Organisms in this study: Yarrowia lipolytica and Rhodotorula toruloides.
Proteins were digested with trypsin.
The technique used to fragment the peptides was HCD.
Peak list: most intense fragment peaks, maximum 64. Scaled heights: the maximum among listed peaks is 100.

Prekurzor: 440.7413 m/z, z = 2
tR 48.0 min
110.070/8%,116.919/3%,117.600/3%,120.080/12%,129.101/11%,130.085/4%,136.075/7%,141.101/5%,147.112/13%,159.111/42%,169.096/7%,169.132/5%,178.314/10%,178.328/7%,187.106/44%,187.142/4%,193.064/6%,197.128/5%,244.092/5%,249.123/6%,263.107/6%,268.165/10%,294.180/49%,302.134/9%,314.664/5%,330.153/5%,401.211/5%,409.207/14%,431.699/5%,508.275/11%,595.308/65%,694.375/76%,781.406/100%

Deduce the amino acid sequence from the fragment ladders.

Precursor m/z 440.7413 at 2+ works out to 879.468 Da neutral mass.

The y ions, taken from the C-terminus, build up from water plus a proton (19.018):
y1 147.112: +128.094 = K
y2 294.180: +147.068 = F
y3 409.207: +115.027 = D
y4 508.275: +99.068 = V
y5 595.308: +87.033 = S
y6 694.375: +99.067 = V
y7 781.406: +87.031 = S
What remains between the final y ion and the whole peptide (MH+)? 99.07 = V

The matched sequence, VSVSVDFK, has a theoretical mass of 879.470 Da.

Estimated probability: 99%
Annotation:
120.08: imm(F)
129.10: y1-H2O
130.09: y1-NH3
147.11: y1
159.11: a2
169.10: b2-H2O
187.11: b2
268.17: b3-H2O
294.18: y2
302.13: int SVD
409.21: y3
508.28: y4
595.31: y5
694.38: y6
781.41: y7